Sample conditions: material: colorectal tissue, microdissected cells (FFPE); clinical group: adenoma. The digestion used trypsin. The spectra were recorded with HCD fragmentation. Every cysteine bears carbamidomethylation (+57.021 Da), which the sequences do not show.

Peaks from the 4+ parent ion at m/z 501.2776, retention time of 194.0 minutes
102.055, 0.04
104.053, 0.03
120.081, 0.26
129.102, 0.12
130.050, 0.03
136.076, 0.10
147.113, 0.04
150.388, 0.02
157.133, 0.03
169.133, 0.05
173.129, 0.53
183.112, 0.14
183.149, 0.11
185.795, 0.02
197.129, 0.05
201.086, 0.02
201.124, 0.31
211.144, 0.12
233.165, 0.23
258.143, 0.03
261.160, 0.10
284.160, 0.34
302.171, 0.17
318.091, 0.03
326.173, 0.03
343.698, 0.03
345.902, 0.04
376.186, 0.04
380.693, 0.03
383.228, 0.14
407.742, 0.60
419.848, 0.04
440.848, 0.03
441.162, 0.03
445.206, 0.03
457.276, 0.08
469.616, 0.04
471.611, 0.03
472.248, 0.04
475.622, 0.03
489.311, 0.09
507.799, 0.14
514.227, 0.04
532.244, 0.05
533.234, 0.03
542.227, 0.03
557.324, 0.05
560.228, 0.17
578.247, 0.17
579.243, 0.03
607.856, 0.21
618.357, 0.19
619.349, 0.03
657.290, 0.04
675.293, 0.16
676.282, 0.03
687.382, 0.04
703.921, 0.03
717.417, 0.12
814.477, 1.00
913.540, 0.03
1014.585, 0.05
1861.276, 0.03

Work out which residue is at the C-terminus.
It is lysine (K).

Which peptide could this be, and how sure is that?
LFDSDPITVTVPVEVSRK (very strong)

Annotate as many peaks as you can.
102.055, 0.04 immonium E
104.053, 0.03 ?
120.081, 0.26 immonium F
129.102, 0.12 y1-H2O
130.050, 0.03 ?
136.076, 0.10 ?
147.113, 0.04 y1
150.388, 0.02 ?
157.133, 0.03 ?
169.133, 0.05 int VP-CO
173.129, 0.53 int TV-CO
183.112, 0.14 int TV-H2O
183.149, 0.11 int PI-CO
185.795, 0.02 ?
197.129, 0.05 int VP
201.086, 0.02 ?
201.124, 0.31 int TV
211.144, 0.12 int PI
233.165, 0.23 a2
258.143, 0.03 ?
261.160, 0.10 b2
284.160, 0.34 int TVT-H2O
302.171, 0.17 int TVT
318.091, 0.03 int DSD
326.173, 0.03 int DPI
343.698, 0.03 ?
345.902, 0.04 ?
376.186, 0.04 b3
380.693, 0.03 ?
383.228, 0.14 ?
407.742, 0.60 y7++
419.848, 0.04 ?
440.848, 0.03 ?
441.162, 0.03 ?
445.206, 0.03 b4-H2O
457.276, 0.08 y8++
469.616, 0.04 ?
471.611, 0.03 ?
472.248, 0.04 int EVSR
475.622, 0.03 y13+++
489.311, 0.09 y4
507.799, 0.14 y9++
514.227, 0.04 ?
532.244, 0.05 ?
533.234, 0.03 ?
542.227, 0.03 ?
557.324, 0.05 ?
560.228, 0.17 b5-H2O
578.247, 0.17 b5
579.243, 0.03 ?
607.856, 0.21 y11++
618.357, 0.19 y5
619.349, 0.03 ?
657.290, 0.04 b6-H2O
675.293, 0.16 b6
676.282, 0.03 ?
687.382, 0.04 ?
703.921, 0.03 y13-H2O++
717.417, 0.12 y6
814.477, 1.00 y7
913.540, 0.03 y8
1014.585, 0.05 y9
1861.276, 0.03 ?

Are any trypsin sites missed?
Missed sites: 1, after R17.